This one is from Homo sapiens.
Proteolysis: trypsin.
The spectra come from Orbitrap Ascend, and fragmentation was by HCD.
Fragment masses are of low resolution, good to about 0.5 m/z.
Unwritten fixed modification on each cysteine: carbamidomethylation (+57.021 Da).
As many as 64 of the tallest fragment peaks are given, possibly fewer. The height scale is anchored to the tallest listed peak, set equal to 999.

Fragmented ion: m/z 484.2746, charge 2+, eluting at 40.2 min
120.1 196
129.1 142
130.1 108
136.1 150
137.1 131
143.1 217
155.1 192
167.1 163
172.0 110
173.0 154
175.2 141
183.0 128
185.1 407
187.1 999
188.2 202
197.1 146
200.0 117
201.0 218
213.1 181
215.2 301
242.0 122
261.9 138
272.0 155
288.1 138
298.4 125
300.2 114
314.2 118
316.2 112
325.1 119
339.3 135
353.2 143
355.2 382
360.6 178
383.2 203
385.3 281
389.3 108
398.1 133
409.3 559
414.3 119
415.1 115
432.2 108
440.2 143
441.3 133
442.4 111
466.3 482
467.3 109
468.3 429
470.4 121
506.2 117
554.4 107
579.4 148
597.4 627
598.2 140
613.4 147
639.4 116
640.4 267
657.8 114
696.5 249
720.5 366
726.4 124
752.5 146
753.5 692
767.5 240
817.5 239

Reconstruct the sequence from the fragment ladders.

Charge 2+ and m/z 484.2746 put the neutral mass of the precursor at 966.535 Da.

We read the y series from the C-terminus, starting from water plus a proton (19.018):
y ion 185.1: +166.1 = residues left unassigned
y ion 242.0: +56.9 = G
y ion 355.2: +113.2 = L/I
y ion 468.3: +113.1 = L/I
y ion 597.4: +129.1 = E
y ion 696.5: +99.1 = V
y ion 767.5: +71.0 = A
Last y -> MH+ (whole peptide): 200.0 = perhaps A + E, or L/I + S, or T + V (order unknown)

b ladder, starting at 1.007 for a proton, read from the N-terminus:
b2 201.0: +200.0 = perhaps A + E, or L/I + S, or T + V (order unknown)
b3 272.0: +71.0 = A
b ion 613.4: +341.4 = residues left unassigned
b ion 726.4: +113.0 = L/I
The last b ion falls 223.1 short of MH+ minus water, which corresponds to residues left unassigned

These singly charged ions give only part of the sequence: [gap 200.0]AVELLG[gap 166.1]. L is written for L/I.

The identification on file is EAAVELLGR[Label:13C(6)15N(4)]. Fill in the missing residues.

200.0 = EA (calculated 200.080)
166.1 = R[Label:13C(6)15N(4)] (calculated 166.109)
Calculated mass 966.537 Da; observed 966.535 Da.

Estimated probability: 0.99
Annotation:
y1	185.1
y2	242.0
y3	355.2
y4	468.3
y5	597.4
y6	696.5
y7	767.5
b2	201.0
b3	272.0
b6	613.4
b7	726.4
y1-H2O	167.1
y5-H2O	579.4
b2-H2O	183.0
b4-H2O	353.2
a2	173.0
y5 isotope	598.2